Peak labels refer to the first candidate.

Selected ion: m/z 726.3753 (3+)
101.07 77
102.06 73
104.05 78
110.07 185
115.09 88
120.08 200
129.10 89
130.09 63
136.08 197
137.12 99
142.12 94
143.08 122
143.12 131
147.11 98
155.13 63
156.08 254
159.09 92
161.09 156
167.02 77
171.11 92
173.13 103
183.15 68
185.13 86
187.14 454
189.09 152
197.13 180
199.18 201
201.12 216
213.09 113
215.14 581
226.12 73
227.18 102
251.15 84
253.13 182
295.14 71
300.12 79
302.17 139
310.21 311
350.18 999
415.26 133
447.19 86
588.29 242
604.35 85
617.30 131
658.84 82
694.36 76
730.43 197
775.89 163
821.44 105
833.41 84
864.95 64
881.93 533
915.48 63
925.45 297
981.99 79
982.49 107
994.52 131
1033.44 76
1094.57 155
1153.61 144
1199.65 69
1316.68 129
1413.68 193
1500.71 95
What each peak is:
156.08  y1+
253.13  y2+
350.18  y3+
730.43  y7+
1153.61  y12+
1316.68  y13+
658.84  y13++
694.36  y14++
775.89  y15++
833.41  y16++
881.93  y17++
925.45  y18++
617.30  y18+++
981.99  y19++
215.14  b2+
415.26  b4+
197.13  b2-H2O+
310.21  b3-H2O+
187.14  a2+
143.12  int GI-CO
171.11  int GI
173.13  int IS-CO
199.18  int II-CO
201.12  int IS
213.09  int PD
227.18  int II
300.12  int SPD
302.17  int TIS
447.19  int PDYA
110.07  imm. H
136.08  imm. Y
982.49  y19++ M+1
ID: LTISPDYAYGATGHPGIIPPH
Probability correct: 99%
Modified residues: none
Molecular formula: C101H149N25O29
Backbone bonds with an ion: 12 of 20
Measured neutral mass: 2176.104 Da
Order taken from the database: L1-T2, G10-H14, P15-I18

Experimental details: The specimen is from Homo sapiens. Recorded for this sample: material: cells; strain: 143B.TK- and its rho0 derivative (mixed); method: SILAC labelling, Q Exactive; silac mix: rho0 cells versus parental 143B.TK- cells. The fragments were produced by HCD.